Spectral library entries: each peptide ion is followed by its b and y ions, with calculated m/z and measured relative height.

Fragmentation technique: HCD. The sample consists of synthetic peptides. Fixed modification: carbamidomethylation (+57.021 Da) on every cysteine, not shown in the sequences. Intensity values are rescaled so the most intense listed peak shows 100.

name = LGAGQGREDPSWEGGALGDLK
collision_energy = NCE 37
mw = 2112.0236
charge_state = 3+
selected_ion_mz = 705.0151
- 147.113|57.2 [y1]
- 171.113|85.4 [b2]
- 242.150|22.4 [b3]
- 260.197|93.4 [y2]
- 299.171|12.7 [b4]
- 375.224|17.5 [y3]
- 427.230|5.5 [b5]
- 432.245|54.8 [y4]
- 442.715|7.4 [b9++]
- 534.757|6.2 [b11++]
- 545.329|36.9 [y5]
- 616.366|14.3 [y6]
- 673.388|20.2 [y7]
- 730.409|100.0 [y8]
- 859.452|51.9 [y9]
- 884.422|85.3 [b9]
- 936.448|12.0 [y18++]
- 971.966|5.4 [y19++]
- 981.475|6.0 [b10]
- 1000.477|16.2 [y20++]
- 1045.531|12.2 [y10]
- 1068.507|35.7 [b11]
- 1132.563|5.1 [y11]
- 1229.616|11.4 [y12]
- 1254.586|11.7 [b12]
//

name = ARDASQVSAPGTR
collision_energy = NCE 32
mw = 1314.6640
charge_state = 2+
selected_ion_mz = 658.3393
- 175.119|52.7 [y1]
- 228.146|23.2 [b2]
- 276.167|2.4 [y2]
- 343.172|45.1 [b3]
- 414.210|16.8 [b4]
- 430.241|63.9 [y4]
- 501.278|13.4 [y5]
- 588.310|59.1 [y6]
- 622.821|4.3 [y12++]
- 629.300|13.8 [b6]
- 687.378|38.7 [y7]
- 728.369|20.9 [b7]
- 886.438|100.0 [b9]
- 902.469|32.1 [y9]
- 973.506|51.0 [y10]
- 983.490|7.5 [b10]
- 1040.512|9.9 [b11]
- 1088.533|61.2 [y11]
- 1141.560|24.6 [b12]
//

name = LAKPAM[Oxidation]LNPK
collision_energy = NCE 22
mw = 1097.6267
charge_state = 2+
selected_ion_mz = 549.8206
- 185.128|4.8 [b2]
- 244.166|9.4 [y2]
- 313.223|14.2 [b3]
- 393.713|2.5 [y7++]
- 457.760|59.2 [y8++]
- 493.279|10.7 [y9++]
- 689.365|2.7 [y6]
- 741.433|1.7 [b7]
- 786.418|100.0 [y7]
- 855.476|8.5 [b8]
- 914.513|4.6 [y8]
//

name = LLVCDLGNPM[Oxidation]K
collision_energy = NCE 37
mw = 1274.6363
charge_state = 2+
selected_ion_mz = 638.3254
- 147.113|6.5 [y1]
- 227.175|100.0 [b2]
- 294.148|8.9 [y2]
- 326.244|5.5 [b3]
- 391.201|90.3 [y3]
- 475.707|3.8 [y8++]
- 486.274|0.5 [b4]
- 505.244|7.0 [y4]
- 525.241|0.9 [y9++]
- 562.265|18.3 [y5]
- 601.301|1.9 [b5]
- 675.349|15.5 [y6]
- 790.376|17.1 [y7]
- 885.450|0.4 [b8]
- 950.407|21.7 [y8]
- 1049.475|9.5 [y9]
- 1162.559|1.2 [y10]
//

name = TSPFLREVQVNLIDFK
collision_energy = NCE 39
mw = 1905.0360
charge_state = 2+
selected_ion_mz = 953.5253
- 147.113|65.4 [y1]
- 189.087|10.0 [b2]
- 294.181|100.0 [y2]
- 409.208|37.3 [y3]
- 433.208|4.8 [b4]
- 522.292|9.7 [y4]
- 529.785|10.5 [b9++]
- 635.376|5.9 [y5]
- 702.393|9.9 [b6]
- 749.419|2.8 [y6]
- 749.425|2.8 [b13++]
- 831.436|13.4 [b7]
- 859.485|4.2 [y14++]
- 930.504|15.7 [b8]
- 1058.563|32.4 [b9]
- 1157.631|16.4 [b10]
- 1271.674|45.5 [b11]
- 1384.758|17.8 [b12]
- 1497.842|4.5 [b13]
- 1612.869|30.5 [b14]
- 1717.964|3.3 [y14]
//

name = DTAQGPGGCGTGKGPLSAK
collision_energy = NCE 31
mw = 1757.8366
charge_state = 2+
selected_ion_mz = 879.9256
- 147.113|8.3 [y1]
- 217.082|12.4 [b2]
- 218.150|18.6 [y2]
- 305.182|21.9 [y3]
- 473.199|13.2 [b5]
- 515.319|14.6 [y5]
- 572.340|35.1 [y6]
- 643.830|78.6 [y14++]
- 672.340|100.0 [y15++]
- 736.370|9.2 [y16++]
- 757.457|25.3 [y8]
- 771.888|16.9 [y17++]
- 822.412|16.1 [y18++]
- 915.526|23.3 [y10]
- 1075.556|20.3 [y11]
- 1132.578|14.3 [y12]
- 1189.599|15.3 [y13]
- 1286.652|57.4 [y14]
- 1343.674|72.0 [y15]
//

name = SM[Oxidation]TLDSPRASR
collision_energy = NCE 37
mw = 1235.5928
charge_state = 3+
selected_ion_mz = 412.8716
- 175.119|11.2 [y1]
- 235.075|7.7 [b2]
- 262.151|3.7 [y2]
- 293.675|11.1 [y5++]
- 333.188|8.8 [y3]
- 336.122|1.5 [b3]
- 337.191|100.0 [y6++]
- 394.704|28.5 [y7++]
- 451.246|35.4 [y8++]
- 501.770|40.0 [y9++]
- 586.342|0.6 [y5]
- 673.374|0.7 [y6]
- 788.401|1.7 [y7]
//

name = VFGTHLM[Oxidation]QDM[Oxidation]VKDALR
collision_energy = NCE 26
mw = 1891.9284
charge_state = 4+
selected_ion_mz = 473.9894
- 175.119|3.5 [y1]
- 247.144|3.9 [b2]
- 288.203|0.8 [y2]
- 301.685|1.2 [y5++]
- 359.240|3.2 [y3]
- 424.737|5.2 [y7++]
- 496.915|16.9 [y12+++]
- 523.242|7.3 [b9++]
- 530.597|3.2 [y13+++]
- 546.279|1.7 [y9++]
- 549.604|73.1 [y14+++]
- 598.627|100.0 [y15+++]
- 602.362|4.0 [y5]
- 619.797|6.6 [y10++]
- 676.339|10.0 [y11++]
- 744.869|1.7 [y12++]
//

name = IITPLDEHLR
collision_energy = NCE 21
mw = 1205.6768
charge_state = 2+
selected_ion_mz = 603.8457
- 175.119|1.8 [y1]
- 227.175|31.2 [b2]
- 288.203|2.1 [y2]
- 328.223|28.5 [b3]
- 391.711|0.7 [y6++]
- 425.262|1.1 [y3]
- 440.238|42.9 [y7++]
- 490.762|100.0 [y8++]
- 547.304|5.6 [y9++]
- 554.305|2.0 [y4]
- 653.387|0.6 [b6]
- 669.331|2.4 [y5]
- 782.416|1.6 [y6]
- 782.429|1.6 [b7]
- 879.468|44.7 [y7]
- 919.488|0.3 [b8]
- 980.516|31.3 [y8]
- 1032.572|0.7 [b9]
- 1093.600|0.9 [y9]
//

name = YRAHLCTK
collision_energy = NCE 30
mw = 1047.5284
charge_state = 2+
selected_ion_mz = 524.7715
- 147.113|85.5 [y1]
- 248.160|81.0 [y2]
- 320.172|19.7 [b2]
- 321.180|18.5 [b5++]
- 401.195|68.7 [b6++]
- 408.191|50.0 [y3]
- 528.268|80.6 [b4]
- 641.352|100.0 [b5]
- 729.371|18.6 [y6]
- 801.382|82.1 [b6]
- 902.430|26.9 [b7]
//

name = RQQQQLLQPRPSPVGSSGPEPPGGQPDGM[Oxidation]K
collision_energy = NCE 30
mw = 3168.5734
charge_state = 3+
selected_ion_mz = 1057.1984
- 147.113|5.0 [y1]
- 294.148|3.3 [y2]
- 351.170|28.2 [y3]
- 563.249|29.8 [y5]
- 638.865|6.7 [b10++]
- 691.308|1.4 [y6]
- 730.908|3.1 [b12++]
- 748.329|2.2 [y7]
- 782.427|1.5 [b6]
- 805.351|1.7 [y8]
- 828.968|4.0 [b14++]
- 857.479|2.0 [b15++]
- 895.511|2.9 [b7]
- 900.995|3.0 [b16++]
- 902.404|4.2 [y9]
- 944.511|4.6 [b17++]
- 973.022|7.6 [b18++]
- 999.456|32.0 [y10]
- 1021.548|2.2 [b19++]
- 1023.569|5.6 [b8]
- 1025.487|1.2 [y21++]
- 1074.013|2.5 [y22++]
- 1086.069|100.0 [b20++]
- 1134.596|7.4 [b21++]
- 1211.633|1.8 [b23++]
- 1240.144|5.8 [b24++]
- 1304.173|31.2 [b25++]
- 1410.213|20.3 [b27++]
- 1512.241|1.2 [b29++]
//

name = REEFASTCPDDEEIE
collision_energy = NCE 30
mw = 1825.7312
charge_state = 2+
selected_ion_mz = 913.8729
- 148.060|14.3 [y1]
- 261.145|32.6 [y2]
- 286.151|1.9 [b2]
- 415.194|6.9 [b3]
- 562.262|10.0 [b4]
- 633.299|31.8 [b5]
- 654.762|7.2 [b11++]
- 719.283|8.3 [b12++]
- 720.331|18.2 [b6]
- 783.804|3.1 [b13++]
- 821.379|33.9 [b7]
- 846.336|22.4 [y7]
- 981.409|100.0 [b8]
- 1006.367|5.0 [y8]
- 1193.489|15.3 [b10]
- 1308.516|20.7 [b11]
- 1437.559|15.3 [b12]
- 1566.601|42.8 [b13]
//

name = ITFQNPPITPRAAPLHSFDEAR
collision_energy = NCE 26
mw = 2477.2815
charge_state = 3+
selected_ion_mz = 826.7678
- 175.119|3.9 [y1]
- 215.139|9.6 [b2]
- 246.156|4.8 [y2]
- 362.207|2.8 [b3]
- 375.199|2.8 [y3]
- 490.266|8.5 [b4]
- 604.309|10.9 [b5]
- 637.294|2.6 [y5]
- 701.362|3.8 [b6]
- 724.326|3.0 [y6]
- 733.879|4.3 [y13++]
- 784.402|7.1 [y14++]
- 889.471|18.0 [y16++]
- 937.997|100.0 [y17++]
- 995.019|40.6 [y18++]
- 1059.048|10.8 [y19++]
- 1071.522|2.7 [y9]
- 1132.582|4.9 [y20++]
- 1183.106|2.8 [y21++]
//

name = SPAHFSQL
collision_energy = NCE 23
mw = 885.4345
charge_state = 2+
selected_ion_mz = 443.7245
- 132.102|63.0 [y1]
- 185.092|11.4 [b2]
- 256.129|2.4 [b3]
- 260.160|8.7 [y2]
- 270.632|4.3 [b5++]
- 314.148|14.8 [b6++]
- 347.193|3.6 [y3]
- 378.177|44.7 [b7++]
- 393.188|17.6 [b4]
- 400.208|15.3 [y7++]
- 494.261|2.6 [y4]
- 540.257|26.0 [b5]
- 627.289|45.9 [b6]
- 631.320|2.3 [y5]
- 702.357|12.9 [y6]
- 755.347|100.0 [b7]
- 799.410|3.4 [y7]
//